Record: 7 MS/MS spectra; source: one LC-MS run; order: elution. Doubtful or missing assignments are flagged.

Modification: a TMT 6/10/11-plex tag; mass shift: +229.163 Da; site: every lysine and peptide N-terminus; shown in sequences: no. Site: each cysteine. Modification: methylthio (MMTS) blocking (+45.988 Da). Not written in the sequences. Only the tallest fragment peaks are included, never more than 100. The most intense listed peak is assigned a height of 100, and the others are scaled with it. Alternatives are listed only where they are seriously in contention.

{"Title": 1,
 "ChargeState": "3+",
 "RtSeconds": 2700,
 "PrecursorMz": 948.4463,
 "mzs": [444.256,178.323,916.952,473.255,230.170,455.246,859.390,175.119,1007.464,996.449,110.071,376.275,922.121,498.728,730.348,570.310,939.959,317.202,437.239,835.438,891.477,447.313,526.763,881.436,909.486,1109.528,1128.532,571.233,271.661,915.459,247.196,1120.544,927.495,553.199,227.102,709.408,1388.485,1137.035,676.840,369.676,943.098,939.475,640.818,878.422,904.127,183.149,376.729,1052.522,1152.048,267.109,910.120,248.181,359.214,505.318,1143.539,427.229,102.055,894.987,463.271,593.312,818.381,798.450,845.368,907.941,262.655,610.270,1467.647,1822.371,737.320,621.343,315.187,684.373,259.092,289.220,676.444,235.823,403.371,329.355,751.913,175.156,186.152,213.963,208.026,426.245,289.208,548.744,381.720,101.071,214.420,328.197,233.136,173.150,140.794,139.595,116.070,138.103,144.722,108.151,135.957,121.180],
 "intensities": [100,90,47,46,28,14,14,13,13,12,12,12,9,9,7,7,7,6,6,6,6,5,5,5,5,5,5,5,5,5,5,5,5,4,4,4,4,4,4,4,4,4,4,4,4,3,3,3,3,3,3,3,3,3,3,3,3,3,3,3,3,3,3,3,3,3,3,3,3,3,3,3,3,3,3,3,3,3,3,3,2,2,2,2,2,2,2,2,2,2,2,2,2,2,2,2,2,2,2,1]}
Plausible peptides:
1. SS[Phospho]SPPIEIQQN[Deamidated]GDALHENGDPATR, 40%
2. SSS[Phospho]PPIEIQQNGDALHENGDPATR as its M+1 isotope, 40%
3. SS[Phospho]SPPIEIQQNGDALHENGDPATR as its M+1 isotope, 5%
Precursor neutral mass: 2842.317 Da
Peak assignments, taking the likeliest candidate: 175.119 y_1; 444.256 y_4; 730.348 y_7; 859.390 y_8; 996.449 y_9; 498.728 y_9++; 1109.528 y_10; 1467.647 y_14; 1137.035 y_21++; 317.202 b_1; 571.233 b_3; 878.422 b_6; 1007.464 b_7; 1120.544 b_8; 426.245 y_4-H2O; 427.229 y_4-NH3; 1128.532 y_21-NH3++; 473.255 b_3-H3PO4; 570.310 b_4-H3PO4; 909.486 b_7-H3PO4; 289.208 a_1; 437.239 internal PPIE; 101.071 Imm-Q; 102.055 Imm-E; 110.071 Imm-H; 230.170 whole tag

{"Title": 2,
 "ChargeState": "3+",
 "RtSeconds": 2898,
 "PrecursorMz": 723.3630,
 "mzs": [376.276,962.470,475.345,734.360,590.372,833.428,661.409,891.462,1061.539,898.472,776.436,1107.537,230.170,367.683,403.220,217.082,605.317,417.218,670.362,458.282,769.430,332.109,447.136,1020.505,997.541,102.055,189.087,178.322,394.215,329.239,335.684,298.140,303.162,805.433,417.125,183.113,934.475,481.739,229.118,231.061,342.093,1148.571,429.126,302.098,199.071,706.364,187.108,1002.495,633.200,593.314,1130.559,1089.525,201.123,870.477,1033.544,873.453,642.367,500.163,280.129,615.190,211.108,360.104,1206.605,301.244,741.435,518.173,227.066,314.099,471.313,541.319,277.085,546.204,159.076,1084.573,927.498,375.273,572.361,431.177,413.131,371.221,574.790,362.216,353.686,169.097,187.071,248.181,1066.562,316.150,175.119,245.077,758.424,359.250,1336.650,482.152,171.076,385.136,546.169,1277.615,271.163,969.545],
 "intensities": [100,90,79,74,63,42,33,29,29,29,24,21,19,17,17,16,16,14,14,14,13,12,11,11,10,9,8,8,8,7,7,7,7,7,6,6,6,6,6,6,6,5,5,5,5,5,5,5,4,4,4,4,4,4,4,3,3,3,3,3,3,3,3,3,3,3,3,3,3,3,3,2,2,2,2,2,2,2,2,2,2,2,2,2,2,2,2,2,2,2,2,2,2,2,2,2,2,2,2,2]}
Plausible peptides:
1. VEM[Oxidation]EVEVSEDDAN[Deamidated]VK, 99%
PTMs: oxidation on M3 and deamidation on N13
Formula: C85[13C]8H152N18[15N]2O36S
Backbone bonds with an ion: 14 of 14
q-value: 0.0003
Precursor neutral mass: 2167.067 Da
Order taken from the database: none
Peak assignments: 376.276 y_1; 475.345 y_2; 590.372 y_3; 661.409 y_4; 776.436 y_5; 891.462 y_6; 1020.505 y_7; 1107.537 y_8; 1206.605 y_9; 329.239 b_1; 458.282 b_2; 605.317 b_3; 734.360 b_4; 833.428 b_5; 962.470 b_6; 1061.539 b_7; 1148.571 b_8; 1277.615 b_9; 359.250 y_1-NH3; 572.361 y_3-H2O; 758.424 y_5-H2O; 873.453 y_6-H2O; 1002.495 y_7-H2O; 1089.525 y_8-H2O; 541.319 b_3-CH4SO; 670.362 b_4-CH4SO; 769.430 b_5-CH4SO; 898.472 b_6-CH4SO; 997.541 b_7-CH4SO; 1084.573 b_8-CH4SO; 1130.559 b_8-H2O; 301.244 a_1; 706.364 a_4; 805.433 a_5; 934.475 a_6; 1033.544 a_7; 159.076 internal DA-CO; 169.097 internal VS-H2O; 187.071 internal DA; 187.108 internal VS; 189.087 internal SE-CO; 199.071 internal SE-H2O; 201.123 internal EV-CO; 211.108 internal EV-H2O; 217.082 internal SE; 227.066 internal ED-H2O; 229.118 internal EV; 231.061 internal DD; 245.077 internal ED; 277.085 internal EM[Oxidation]; 298.140 internal EVS-H2O; 302.098 internal DDA; 314.099 internal SED-H2O; 316.150 internal EVS; 332.109 internal SED; 342.093 internal EDD-H2O; 360.104 internal EDD; 417.125 internal DDAN[Deamidated]; 431.177 internal VSED; 447.136 internal SEDD; 102.055 Imm-E; 230.170 whole tag

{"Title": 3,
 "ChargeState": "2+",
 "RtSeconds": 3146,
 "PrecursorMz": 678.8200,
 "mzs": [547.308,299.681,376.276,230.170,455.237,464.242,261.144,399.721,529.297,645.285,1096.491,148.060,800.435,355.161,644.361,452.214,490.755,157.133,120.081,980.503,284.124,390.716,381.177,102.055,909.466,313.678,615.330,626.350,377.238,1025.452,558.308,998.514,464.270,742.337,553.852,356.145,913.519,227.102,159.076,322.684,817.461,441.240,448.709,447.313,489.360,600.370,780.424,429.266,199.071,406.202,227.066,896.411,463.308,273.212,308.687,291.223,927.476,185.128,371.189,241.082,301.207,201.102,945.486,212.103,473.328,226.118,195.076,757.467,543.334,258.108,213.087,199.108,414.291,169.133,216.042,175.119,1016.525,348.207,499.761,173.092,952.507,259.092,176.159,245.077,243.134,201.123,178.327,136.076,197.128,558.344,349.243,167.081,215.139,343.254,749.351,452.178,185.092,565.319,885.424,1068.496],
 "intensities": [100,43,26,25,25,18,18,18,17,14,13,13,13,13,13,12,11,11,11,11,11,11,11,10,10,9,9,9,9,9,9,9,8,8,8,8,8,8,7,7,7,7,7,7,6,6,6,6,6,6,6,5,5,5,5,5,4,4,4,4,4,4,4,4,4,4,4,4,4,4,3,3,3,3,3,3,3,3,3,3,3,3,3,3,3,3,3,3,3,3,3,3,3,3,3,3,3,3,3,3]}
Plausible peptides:
1. FST[Phospho]PPGEALE, 98%
PTMs: phosphorylation on T3
Formula: C55[13C]4H91N11[15N]O22P
Backbone bonds with an ion: 8 of 9
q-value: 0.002
Precursor neutral mass: 1355.625 Da
Cleavage: one end was not made by the enzyme
Order taken from the database: P5-G6
Peak assignments: 148.060 y_1; 261.144 y_2; 377.238 b_1; 464.270 b_2; 645.285 b_3; 742.337 b_4; 896.411 b_6; 1025.452 b_7; 1096.491 b_8; 243.134 y_2-H2O; 547.308 b_3-H3PO4; 644.361 b_4-H3PO4; 927.476 b_7-H3PO4; 998.514 b_8-H3PO4; 349.243 a_1; 1068.496 a_8; 258.108 internal GEA; 284.124 internal PGE; 355.161 internal PGEA; 371.189 internal GEAL; 381.177 internal PPGE; 452.214 internal PPGEA; 102.055 Imm-E; 120.081 Imm-F; 230.170 whole tag

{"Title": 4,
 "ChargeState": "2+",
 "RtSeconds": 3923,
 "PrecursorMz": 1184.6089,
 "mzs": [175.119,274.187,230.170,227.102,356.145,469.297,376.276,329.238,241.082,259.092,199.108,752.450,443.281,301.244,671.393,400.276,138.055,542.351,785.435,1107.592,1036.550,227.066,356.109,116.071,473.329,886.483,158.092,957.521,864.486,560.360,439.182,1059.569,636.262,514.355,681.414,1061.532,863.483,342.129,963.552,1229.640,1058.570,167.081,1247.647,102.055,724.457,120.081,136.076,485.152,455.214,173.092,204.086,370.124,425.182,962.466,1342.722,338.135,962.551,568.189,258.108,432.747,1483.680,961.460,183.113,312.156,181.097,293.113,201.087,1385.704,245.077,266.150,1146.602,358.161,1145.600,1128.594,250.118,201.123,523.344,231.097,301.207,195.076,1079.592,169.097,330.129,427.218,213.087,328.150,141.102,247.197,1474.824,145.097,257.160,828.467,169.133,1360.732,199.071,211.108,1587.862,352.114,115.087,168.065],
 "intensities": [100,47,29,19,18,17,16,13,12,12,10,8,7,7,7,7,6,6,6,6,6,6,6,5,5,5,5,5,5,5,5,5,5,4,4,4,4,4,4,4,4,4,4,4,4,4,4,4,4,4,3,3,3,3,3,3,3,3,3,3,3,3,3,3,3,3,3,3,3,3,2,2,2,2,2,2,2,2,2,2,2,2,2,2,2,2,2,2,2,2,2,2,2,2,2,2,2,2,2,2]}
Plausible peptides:
1. VNVENTATSTILNINECVR as its M+3 isotope, 75%
2. VNVENTATSTILN[Deamidated]INECVR as its M+2 isotope, 20%
3. VNVENTATSTILNIN[Deamidated]ECVR as its M+2 isotope, 5%
The 1 Da shift has two readings: isotope or deamidation.
Precursor neutral mass: 2367.203 Da (M+3 peak)
Peak assignments, taking the likeliest candidate: 175.119 y_1; 274.187 y_2; 329.238 b_1; 443.281 b_2; 542.351 b_3; 671.393 b_4; 785.435 b_5; 886.483 b_6; 957.521 b_7; 1058.570 b_8; 1145.600 b_9; 158.092 y_1-NH3; 257.160 y_2-NH3; 301.244 a_1; 514.355 a_3; 102.055 Imm-E; 230.170 whole tag; 1059.569 b_8 isotope; 1146.602 b_9 isotope

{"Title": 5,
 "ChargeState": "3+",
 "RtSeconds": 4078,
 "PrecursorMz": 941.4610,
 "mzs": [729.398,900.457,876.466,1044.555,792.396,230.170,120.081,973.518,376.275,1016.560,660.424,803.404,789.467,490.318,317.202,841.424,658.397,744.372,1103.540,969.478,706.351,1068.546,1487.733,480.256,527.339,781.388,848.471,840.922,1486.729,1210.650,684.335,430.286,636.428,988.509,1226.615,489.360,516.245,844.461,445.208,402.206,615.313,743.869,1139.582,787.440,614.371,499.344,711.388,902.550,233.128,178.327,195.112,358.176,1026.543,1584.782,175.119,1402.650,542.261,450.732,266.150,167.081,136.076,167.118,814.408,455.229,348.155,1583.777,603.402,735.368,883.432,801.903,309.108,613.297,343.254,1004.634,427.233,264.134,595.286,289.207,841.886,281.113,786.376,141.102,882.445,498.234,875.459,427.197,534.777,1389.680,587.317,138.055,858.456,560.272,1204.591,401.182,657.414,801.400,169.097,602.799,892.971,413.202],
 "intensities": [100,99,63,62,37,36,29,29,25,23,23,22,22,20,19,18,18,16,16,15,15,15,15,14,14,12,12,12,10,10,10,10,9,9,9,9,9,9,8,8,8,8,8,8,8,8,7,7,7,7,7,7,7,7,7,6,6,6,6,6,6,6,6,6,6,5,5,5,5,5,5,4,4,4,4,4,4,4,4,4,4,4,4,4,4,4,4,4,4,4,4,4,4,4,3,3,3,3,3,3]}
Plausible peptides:
1. SPISDFPAPPPYSAVS[Phospho]PPPEAFSR, 99%
PTMs: phosphorylation on S16
Formula: C125[13C]4H190N28[15N]O40P
Backbone bonds with an ion: 12 of 23
Precursor neutral mass: 2821.361 Da
Cleavage: one end was not made by the enzyme
Order taken from the database: P2-I3, P9-S16, P19-E20, A21-S23
Peak assignments: 175.119 y_1; 480.256 y_4; 706.351 y_6; 803.404 y_7; 402.206 y_7++; 900.457 y_8; 450.732 y_8++; 317.202 b_1; 527.339 b_3; 614.371 b_4; 729.398 b_5; 876.466 b_6; 973.518 b_7; 1044.555 b_8; 786.376 y_7-NH3; 882.445 y_8-H2O; 883.432 y_8-NH3; 969.478 y_9-H3PO4; 1068.546 y_10-H3PO4; 534.777 y_10-H3PO4++; 1139.582 y_11-H3PO4; 1226.615 y_12-H3PO4; 1389.680 y_13-H3PO4; 1486.729 y_14-H3PO4; 743.869 y_14-H3PO4++; 1583.777 y_15-H3PO4; 792.396 y_15-H3PO4++; 840.922 y_16-H3PO4++; 1204.591 y_23-H3PO4++; 711.388 b_5-H2O; 858.456 b_6-H2O; 1026.543 b_8-H2O; 289.207 a_1; 499.344 a_3; 848.471 a_6; 1016.560 a_8; 141.102 internal PA-CO; 167.118 internal PP-CO; 169.097 internal PA; 195.112 internal PP; 266.150 internal PAP; 348.155 internal PYS; 358.176 internal PPY; 413.202 internal PISD; 445.208 internal PPYS; 455.229 internal PPPY; 516.245 internal PPYSA; 542.261 internal PPPYS; 560.272 internal PISDF; 613.297 internal PPPYSA; 615.313 internal PPYSAV; 120.081 Imm-F; 136.076 Imm-Y; 230.170 whole tag; 841.424 y_16-H3PO4++ isotope; 1487.733 y_14-H3PO4 isotope; 1584.782 y_15-H3PO4 isotope

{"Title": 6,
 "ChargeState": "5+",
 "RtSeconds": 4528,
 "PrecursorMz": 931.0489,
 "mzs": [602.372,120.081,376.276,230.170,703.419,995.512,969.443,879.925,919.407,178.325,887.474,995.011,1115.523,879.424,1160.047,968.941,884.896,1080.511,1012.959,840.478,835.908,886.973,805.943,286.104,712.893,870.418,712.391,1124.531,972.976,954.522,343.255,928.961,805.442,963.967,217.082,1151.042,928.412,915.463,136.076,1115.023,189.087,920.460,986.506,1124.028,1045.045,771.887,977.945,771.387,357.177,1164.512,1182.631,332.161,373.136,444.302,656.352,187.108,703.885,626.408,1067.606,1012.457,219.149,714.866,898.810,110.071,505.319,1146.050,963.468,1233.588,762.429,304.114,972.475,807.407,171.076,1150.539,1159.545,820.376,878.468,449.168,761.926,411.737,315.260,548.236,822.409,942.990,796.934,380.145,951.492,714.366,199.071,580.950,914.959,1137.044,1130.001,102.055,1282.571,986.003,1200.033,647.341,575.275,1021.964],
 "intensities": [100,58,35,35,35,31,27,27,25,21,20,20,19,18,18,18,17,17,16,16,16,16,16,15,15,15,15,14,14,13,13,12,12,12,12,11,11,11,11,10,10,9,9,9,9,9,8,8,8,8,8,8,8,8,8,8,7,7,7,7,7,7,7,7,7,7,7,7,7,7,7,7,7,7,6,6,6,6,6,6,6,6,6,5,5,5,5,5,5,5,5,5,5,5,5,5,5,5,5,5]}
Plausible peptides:
1. ITLS[Phospho]EEEREENESVSTDSAFVSEYSVLQDLNHTPEK as its M+1 isotope, 98%
PTMs: phosphorylation on S4
Formula: C190[13C]8H312N47[15N]2O77P
Backbone bonds with an ion: 20 of 35
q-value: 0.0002
Precursor neutral mass: 4650.208 Da (M+1 peak)
Order taken from the database: L3-N11, S15-V21, L27-Q28
Peak assignments: 376.276 y_1; 505.319 y_2; 602.372 y_3; 703.419 y_4; 840.478 y_5; 954.522 y_6; 1067.606 y_7; 1182.631 y_8; 712.391 y_10++; 761.926 y_11++; 805.442 y_12++; 886.973 y_13++; 951.492 y_14++; 995.011 y_15++; 343.255 b_1; 444.302 b_2; 820.376 b_11++; 884.896 b_12++; 928.412 b_13++; 977.945 b_14++; 411.737 y_5-H2O++; 647.341 y_9-NH3++; 703.885 y_10-NH3++; 796.934 y_12-NH3++; 878.468 y_13-NH3++; 942.990 y_14-NH3++; 986.003 y_15-H2O++; 986.506 y_15-NH3++; 626.408 b_4-H3PO4; 714.366 b_10-H3PO4++; 771.387 b_11-H3PO4++; 835.908 b_12-H3PO4++; 879.424 b_13-H3PO4++; 919.407 b_13-H2O++; 928.961 b_14-H3PO4++; 968.941 b_14-H2O++; 972.475 b_15-H3PO4++; 1012.457 b_15-H2O++; 1012.959 b_15-NH3++; 1080.511 b_17-H3PO4++; 1124.028 b_18-H3PO4++; 1164.512 b_18-NH3++; 1159.545 b_19-H3PO4++; 315.260 a_1; 171.076 internal ST-H2O; 187.108 internal SV; 189.087 internal ST; 199.071 internal ES-H2O; 217.082 internal ES; 286.104 internal STD-H2O; 304.114 internal STD; 357.177 internal LQD; 373.136 internal EEN; 380.145 internal SEY; 102.055 Imm-E; 110.071 Imm-H; 120.081 Imm-F; 136.076 Imm-Y; 230.170 whole tag; 712.893 y_10++ isotope; 714.866 b_10-H3PO4++ isotope; 762.429 y_11++ isotope; 771.887 b_11-H3PO4++ isotope; 805.943 y_12++ isotope; 879.925 b_13-H3PO4++ isotope; 887.474 y_13++ isotope; 969.443 b_14-H2O++ isotope; 972.976 b_15-H3PO4++ isotope; 995.512 y_15++ isotope; 1124.531 b_18-H3PO4++ isotope; 1160.047 b_19-H3PO4++ isotope

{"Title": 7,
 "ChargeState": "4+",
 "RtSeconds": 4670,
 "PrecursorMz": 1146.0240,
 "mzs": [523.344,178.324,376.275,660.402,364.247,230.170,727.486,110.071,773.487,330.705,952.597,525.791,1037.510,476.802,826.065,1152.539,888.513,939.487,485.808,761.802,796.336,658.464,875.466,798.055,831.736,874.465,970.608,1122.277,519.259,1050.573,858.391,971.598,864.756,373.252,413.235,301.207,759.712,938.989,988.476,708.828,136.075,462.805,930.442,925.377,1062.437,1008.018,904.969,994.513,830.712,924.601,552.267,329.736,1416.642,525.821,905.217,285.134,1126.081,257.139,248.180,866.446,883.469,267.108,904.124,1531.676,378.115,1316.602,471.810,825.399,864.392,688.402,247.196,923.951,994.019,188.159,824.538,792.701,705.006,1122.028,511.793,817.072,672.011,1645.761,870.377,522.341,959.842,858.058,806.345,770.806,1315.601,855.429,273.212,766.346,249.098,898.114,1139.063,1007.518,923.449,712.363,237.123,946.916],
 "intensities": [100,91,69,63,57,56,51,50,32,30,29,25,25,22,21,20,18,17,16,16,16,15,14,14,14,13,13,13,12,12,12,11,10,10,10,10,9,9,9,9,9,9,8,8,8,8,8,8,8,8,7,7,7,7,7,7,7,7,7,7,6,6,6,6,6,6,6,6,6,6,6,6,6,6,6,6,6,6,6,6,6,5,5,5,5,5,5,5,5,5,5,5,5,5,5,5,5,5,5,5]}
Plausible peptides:
1. AKS[Phospho]PQPPVEEEDEHFDDTVVCLDTYNCDLHFK as its M+1 isotope, 70%
2. AKSPQPPVEEEDEHFDDT[Phospho]VVCLDTYN[Deamidated]CDLHFK, 15%
Precursor neutral mass: 4580.067 Da (M+1 peak)
Peak assignments, taking the likeliest candidate: 376.275 y_1; 523.344 y_2; 660.402 y_3; 330.705 y_3++; 773.487 y_4; 888.513 y_5; 1037.510 y_6; 519.259 y_6++; 301.207 b_1; 658.464 b_2; 329.736 b_2++; 413.235 b_3++; 1050.573 b_5; 525.791 b_5++; 923.449 b_12++; 727.486 b_3-H3PO4; 364.247 b_3-H3PO4++; 824.538 b_4-H3PO4; 952.597 b_5-H3PO4; 476.802 b_5-H3PO4++; 874.465 b_12-H3PO4++; 938.989 b_13-H3PO4++; 1007.518 b_14-H3PO4++; 273.212 a_1; 249.098 internal EH-H2O; 257.139 internal HF-CO; 267.108 internal EH; 285.134 internal HF; 378.115 internal CLD; 552.267 internal PPVEE; 110.071 Imm-H; 136.075 Imm-Y; 230.170 whole tag; 923.951 b_12++ isotope; 939.487 b_13-H3PO4++ isotope; 1008.018 b_14-H3PO4++ isotope

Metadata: The material is from Mus musculus. Conditions of this sample: strain: C57BL/6J; material: quadriceps muscle; extract: TiO2 phosphopeptide enrichment (acetyl-lysine flow-through); sex: male; mixed groups: young, aged, aged + Corylin, pooled reference. The protease used was trypsin. The mass spectrometer used for acquisition was Orbitrap Fusion Lumos.